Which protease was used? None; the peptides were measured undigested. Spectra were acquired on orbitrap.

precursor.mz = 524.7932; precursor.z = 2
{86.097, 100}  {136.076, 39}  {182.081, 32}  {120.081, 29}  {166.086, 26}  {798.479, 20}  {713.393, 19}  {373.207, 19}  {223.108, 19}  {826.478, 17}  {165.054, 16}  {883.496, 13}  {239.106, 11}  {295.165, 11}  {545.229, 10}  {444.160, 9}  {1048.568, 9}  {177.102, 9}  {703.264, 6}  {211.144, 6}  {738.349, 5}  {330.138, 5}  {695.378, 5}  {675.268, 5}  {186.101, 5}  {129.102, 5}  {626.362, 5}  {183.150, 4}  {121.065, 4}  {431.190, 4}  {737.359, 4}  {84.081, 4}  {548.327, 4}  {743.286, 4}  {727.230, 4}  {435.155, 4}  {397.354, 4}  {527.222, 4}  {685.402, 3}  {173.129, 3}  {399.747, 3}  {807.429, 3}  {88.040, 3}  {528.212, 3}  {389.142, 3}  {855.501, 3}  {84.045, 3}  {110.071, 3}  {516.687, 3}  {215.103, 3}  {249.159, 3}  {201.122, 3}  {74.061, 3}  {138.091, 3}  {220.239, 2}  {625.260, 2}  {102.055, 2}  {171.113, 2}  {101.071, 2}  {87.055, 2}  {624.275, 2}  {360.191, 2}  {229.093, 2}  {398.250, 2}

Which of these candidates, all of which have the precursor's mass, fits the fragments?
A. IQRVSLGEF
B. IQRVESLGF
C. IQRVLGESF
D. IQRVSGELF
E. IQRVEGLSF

Result: B, IQRVESLGF. Matched b and y ion counts: 5 for A, 8 for B, 5 for C, 5 for D and 6 for E.

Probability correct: 99%
Peaks accounted for: 84.045 -> immonium E-H2O; 86.097 -> immonium L/I; 101.071 -> immonium Q; 102.055 -> immonium E; 120.081 -> immonium F; 166.086 -> y1; 171.113 -> LG internal; 173.129 -> SL-CO internal; 201.122 -> SL internal; 223.108 -> y2; 398.250 -> b3; 626.362 -> b5; 685.402 -> a6; 695.378 -> b6-H2O; 713.393 -> b6; 798.479 -> a7; 807.429 -> y7; 826.478 -> b7; 855.501 -> a8; 883.496 -> b8